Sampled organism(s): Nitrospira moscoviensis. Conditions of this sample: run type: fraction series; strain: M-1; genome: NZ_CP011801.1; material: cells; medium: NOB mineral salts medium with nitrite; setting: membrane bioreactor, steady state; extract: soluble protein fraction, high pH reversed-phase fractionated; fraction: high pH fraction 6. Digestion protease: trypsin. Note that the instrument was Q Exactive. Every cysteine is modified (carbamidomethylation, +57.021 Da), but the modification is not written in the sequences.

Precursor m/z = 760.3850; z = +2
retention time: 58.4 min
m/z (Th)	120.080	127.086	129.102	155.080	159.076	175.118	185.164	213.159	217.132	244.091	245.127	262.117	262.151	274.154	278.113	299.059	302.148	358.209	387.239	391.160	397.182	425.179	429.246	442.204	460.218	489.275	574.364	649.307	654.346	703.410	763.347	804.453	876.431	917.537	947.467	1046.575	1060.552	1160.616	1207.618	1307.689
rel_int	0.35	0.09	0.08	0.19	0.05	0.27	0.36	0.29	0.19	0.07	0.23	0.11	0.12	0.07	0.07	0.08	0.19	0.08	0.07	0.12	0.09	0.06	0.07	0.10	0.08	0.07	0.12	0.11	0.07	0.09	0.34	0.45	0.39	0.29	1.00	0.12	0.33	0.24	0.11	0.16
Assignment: SAGPFIAINCGAVSR 0.99
Formula: C65H106N20O20S
Calculated mass: 1518.7613 Da
Share of listed intensity explained: 57%
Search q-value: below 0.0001
Taxon: Nitrospira moscoviensis
Observed mass: 1518.755 Da
Residues the ladder does not order: S1-A2, G3-P4, G11-V13
Fragment annotation: y1 (175.118) | y2 (262.151) | y5 (489.275) | y6 (649.307) | y7 (763.347) | y8 (876.431) | y9 (947.467) | y10 (1060.552) | y11 (1207.618) | b2 (159.076) | b5 (460.218) | y2-17 (245.127) | b5-18 (442.204) | int(GP-28) (127.086) | int(GP) (155.080) | int(GPF) (302.148) | int(PFI) (358.209) | int(PFIA) (429.246) | imm. F (120.080)